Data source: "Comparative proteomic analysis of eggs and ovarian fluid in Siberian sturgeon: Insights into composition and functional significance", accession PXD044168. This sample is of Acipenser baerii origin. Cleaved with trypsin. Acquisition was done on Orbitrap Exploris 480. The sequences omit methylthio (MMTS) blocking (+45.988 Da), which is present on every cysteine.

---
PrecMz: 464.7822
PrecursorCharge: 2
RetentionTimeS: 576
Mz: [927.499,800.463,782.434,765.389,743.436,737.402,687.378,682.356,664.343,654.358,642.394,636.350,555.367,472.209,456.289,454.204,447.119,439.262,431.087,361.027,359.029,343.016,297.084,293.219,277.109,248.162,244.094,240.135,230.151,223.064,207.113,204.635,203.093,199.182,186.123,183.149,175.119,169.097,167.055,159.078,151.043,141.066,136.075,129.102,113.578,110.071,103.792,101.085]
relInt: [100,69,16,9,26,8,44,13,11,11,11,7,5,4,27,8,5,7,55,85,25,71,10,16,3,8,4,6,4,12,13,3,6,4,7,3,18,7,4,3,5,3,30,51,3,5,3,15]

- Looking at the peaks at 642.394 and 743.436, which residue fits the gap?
  With a residue mass of 101.048, threonine (T) matches the gap of 101.042.

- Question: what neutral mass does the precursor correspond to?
  927.550 Da, found by subtracting 1.00728 from the m/z and multiplying the difference by 2.

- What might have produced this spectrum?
  KGTSVPAIR, 99%

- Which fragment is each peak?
  169.097 is b2-NH3; 175.119 is y1; 186.123 is b2; 439.262 is y4-NH3; 456.289 is y4; 555.367 is y5; 642.394 is y6; 743.436 is y7; 800.463 is y8